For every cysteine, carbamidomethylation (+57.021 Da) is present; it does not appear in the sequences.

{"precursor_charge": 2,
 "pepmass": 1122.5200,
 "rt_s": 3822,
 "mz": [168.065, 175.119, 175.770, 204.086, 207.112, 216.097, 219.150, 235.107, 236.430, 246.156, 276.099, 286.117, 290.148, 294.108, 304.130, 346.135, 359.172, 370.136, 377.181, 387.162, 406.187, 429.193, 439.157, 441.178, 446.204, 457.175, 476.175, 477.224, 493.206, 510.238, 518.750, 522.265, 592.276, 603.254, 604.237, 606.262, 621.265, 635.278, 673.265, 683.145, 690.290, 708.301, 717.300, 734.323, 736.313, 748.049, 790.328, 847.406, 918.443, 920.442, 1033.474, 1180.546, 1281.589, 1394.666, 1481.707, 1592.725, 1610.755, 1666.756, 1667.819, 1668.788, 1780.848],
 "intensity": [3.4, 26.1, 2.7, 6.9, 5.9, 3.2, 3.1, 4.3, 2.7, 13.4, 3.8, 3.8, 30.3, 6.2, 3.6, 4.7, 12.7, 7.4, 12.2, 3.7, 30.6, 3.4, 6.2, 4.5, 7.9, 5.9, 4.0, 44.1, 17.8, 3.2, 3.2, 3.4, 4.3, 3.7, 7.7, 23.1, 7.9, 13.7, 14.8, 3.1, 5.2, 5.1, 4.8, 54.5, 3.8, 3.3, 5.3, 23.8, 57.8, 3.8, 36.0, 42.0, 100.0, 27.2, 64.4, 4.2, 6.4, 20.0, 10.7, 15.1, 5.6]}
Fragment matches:
175.119  y1 +R
246.156  y2 +A
406.187  y3 +C
477.224  y4 +A
606.262  y5 +E
734.323  y6 +Q
847.406  y7 +I
918.443  y8 +A
1033.474  y9 +D
1180.546  y10 +F
1281.589  y11 +T
1394.666  y12 +I
1481.707  y13 +S
1780.848  y16 +NGQ
290.148  b2 +[+43.0058]-VF
377.181  b3 +S
635.278  b6 +SNG
717.300  y6-NH3
1592.725  y14-NH3
359.172  b3-H2O
446.204  b4-H2O
207.112  internal FS-CO
216.097  internal QS
235.107  internal FS
346.135  internal SSNG
387.162  internal SNGQ
Proposed sequence: [+43.0058]-VFSSNGQSITFDAIQEACAR
Posterior probability: 99%
Competing matches: -
Elemental formula: C94H146N28O34S; Calculated monoisotopic mass: 2243.0277 Da; Backbone bonds with an ion: 17 of 19; Precursor neutral mass: 2243.025 Da; Order not fixed by the main ion series: V1-F2, N5-G6

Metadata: The biological material was derived from Homo sapiens. The sample: material: lung tissue; clinical group: lung squamous cell carcinoma tumor; method: label-free LC-MS/MS, Q Exactive, basic reversed-phase fractionation; fraction: bRPLC fraction 02. The sample was digested using trypsin. Fragmentation by HCD.